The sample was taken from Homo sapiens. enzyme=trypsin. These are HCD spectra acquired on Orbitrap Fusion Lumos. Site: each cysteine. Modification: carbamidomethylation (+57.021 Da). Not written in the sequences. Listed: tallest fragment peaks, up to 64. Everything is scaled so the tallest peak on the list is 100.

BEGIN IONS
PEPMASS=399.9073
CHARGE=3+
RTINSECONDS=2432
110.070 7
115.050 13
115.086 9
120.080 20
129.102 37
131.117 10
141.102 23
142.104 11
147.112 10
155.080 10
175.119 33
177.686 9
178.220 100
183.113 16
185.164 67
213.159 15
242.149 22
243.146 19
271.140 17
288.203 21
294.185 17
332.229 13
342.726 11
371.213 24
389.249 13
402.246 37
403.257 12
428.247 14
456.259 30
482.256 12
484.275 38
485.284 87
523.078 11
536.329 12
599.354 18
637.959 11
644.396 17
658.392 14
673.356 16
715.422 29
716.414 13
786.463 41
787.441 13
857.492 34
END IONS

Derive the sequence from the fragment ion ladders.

Precursor: m/z 399.9073; charge: 3+; neutral mass: 1196.700 Da.

In the y series, reading runs from the C-terminus and begins at water plus a proton (19.018):
y1 175.119: +156.101 = R
y2 288.203: +113.084 = L/I
y3 402.246: +114.043 = N
y? 644.396: +242.150 = a gap consistent with K + N
y? 715.422: +71.026 = A
y? 786.463: +71.041 = A
y? 857.492: +71.029 = A
Gap between the last y ion and the whole peptide (MH+): 340.22 = a gap, not read here

Putting the steps together: [gap 340.22]AAA[gap 242.150]NLR. This is not a full sequence. Each L may be isoleucine.

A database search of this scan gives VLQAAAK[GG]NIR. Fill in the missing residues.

340.22 Da is VLQ, whose residues add up to 340.211.
242.150 Da is K[GG], whose residues add up to 242.138.
The peptide's calculated mass is 1196.699 Da.

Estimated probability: 99%
Assignments: 185.16 is a2; 786.46 is y6; 402.25 is y3; 857.49 is y7; 175.12 is y1; 456.26 is internal AAAK[GG]; 715.42 is y5; 288.20 is y2; 599.35 is prec^2; 644.40 is y4; 271.14 is internal QAA; 213.16 is b2; 536.33 is b6-H2O